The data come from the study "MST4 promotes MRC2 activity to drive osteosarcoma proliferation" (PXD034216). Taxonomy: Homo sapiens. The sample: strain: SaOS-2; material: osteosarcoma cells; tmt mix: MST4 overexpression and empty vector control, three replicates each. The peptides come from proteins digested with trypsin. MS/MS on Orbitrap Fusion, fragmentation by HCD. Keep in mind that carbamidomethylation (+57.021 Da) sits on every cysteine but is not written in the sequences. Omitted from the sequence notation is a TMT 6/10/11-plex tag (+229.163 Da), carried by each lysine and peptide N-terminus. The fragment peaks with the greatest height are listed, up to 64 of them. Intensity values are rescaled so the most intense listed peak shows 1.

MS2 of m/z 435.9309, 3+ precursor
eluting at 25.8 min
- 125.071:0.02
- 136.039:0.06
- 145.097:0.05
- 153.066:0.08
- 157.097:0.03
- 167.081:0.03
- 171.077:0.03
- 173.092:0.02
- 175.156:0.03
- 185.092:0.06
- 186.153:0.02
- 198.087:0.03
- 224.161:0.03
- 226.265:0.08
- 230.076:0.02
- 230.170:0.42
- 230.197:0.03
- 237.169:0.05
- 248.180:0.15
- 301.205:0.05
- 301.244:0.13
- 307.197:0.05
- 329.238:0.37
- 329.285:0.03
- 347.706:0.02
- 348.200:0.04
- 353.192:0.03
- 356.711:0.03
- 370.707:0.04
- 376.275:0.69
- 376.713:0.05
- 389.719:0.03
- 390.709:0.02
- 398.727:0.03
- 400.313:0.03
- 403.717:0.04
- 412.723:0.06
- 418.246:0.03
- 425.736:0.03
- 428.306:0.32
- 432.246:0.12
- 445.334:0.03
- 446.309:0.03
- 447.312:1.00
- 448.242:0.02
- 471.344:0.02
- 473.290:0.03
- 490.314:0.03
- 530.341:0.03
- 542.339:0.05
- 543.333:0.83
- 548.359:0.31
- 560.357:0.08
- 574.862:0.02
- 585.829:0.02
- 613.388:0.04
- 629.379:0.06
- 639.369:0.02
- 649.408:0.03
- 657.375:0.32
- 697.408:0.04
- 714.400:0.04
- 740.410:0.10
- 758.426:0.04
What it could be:
1. VVDNTTAK: high
PTMs: only the fixed ones
Molecular formula: C51[13C]8H102N12[15N]2O18
Monoisotopic mass: 1304.7706 Da
Intensity explained: 72%
Bonds covered: 7 of 7
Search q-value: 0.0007
Neutral mass: 1304.771 Da
Residues the ladder does not order: none
Peaks accounted for:
- 145.097: int TA-CO
- 173.092: int TA
- 224.161: y2^2
- 230.076: int DN
- 230.170: cleaved tag
- 301.244: a1
- 329.238: b1
- 376.275: y1
- 400.313: a2
- 428.306: b2
- 447.312: y2
- 543.333: b3
- 548.359: y3
- 629.379: a4
- 639.369: b4-H2O
- 649.408: y4
- 657.375: b4
- 740.410: b5-H2O
- 758.426: b5